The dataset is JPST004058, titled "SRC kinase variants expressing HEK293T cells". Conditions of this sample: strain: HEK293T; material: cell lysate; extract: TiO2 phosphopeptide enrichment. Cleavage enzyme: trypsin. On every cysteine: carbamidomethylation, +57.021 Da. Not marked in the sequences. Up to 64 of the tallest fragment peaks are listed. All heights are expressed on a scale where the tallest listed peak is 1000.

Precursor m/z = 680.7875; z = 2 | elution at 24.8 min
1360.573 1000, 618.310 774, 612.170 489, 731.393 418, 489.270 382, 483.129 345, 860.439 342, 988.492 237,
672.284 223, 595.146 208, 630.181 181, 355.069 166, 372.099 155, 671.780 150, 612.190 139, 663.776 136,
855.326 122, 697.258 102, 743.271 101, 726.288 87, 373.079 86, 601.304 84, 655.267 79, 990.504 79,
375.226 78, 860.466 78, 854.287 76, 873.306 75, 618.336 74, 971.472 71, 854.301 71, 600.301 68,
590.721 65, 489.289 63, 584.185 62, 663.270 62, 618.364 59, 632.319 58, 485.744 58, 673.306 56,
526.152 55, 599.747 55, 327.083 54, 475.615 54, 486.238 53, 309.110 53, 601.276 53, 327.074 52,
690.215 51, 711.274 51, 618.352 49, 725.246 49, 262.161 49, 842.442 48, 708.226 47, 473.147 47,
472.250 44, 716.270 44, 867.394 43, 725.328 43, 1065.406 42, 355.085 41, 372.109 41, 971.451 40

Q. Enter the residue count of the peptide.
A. 10 residues in total.

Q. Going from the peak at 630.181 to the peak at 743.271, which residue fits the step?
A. The two peaks differ by 113.090; this matches leucine or isoleucine (L/I), residue mass 113.084.

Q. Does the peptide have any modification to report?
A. Yes. Reportable: phosphorylation on Y2.

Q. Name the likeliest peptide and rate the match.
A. EY[Phospho]QEIENLDK
Chance of being right: 99%

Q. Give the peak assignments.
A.
b(2)-H2O 355.069
int. Y[Phospho]Q 372.099
b(2) 373.079
y(3) 375.226
y(4)-NH3 472.250
a(3) 473.147
b(3)-H2O 483.129
y(8)-H2O++ 485.744
y(8)-NH3++ 486.238
y(4) 489.270
y(5)-H2O 600.301
y(5)-NH3 601.276
b(4)-H2O 612.170
y(5) 618.310
b(4) 630.181
p-H2O++ 671.780
p-NH3++ 672.284
b(5)-H2O 725.246
y(6) 731.393
b(5) 743.271
y(7)-H2O 842.442
b(6)-H2O 854.301
y(7) 860.439
y(8)-NH3 971.472
y(8) 988.492
p 1360.573

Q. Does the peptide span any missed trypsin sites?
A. Zero missed sites.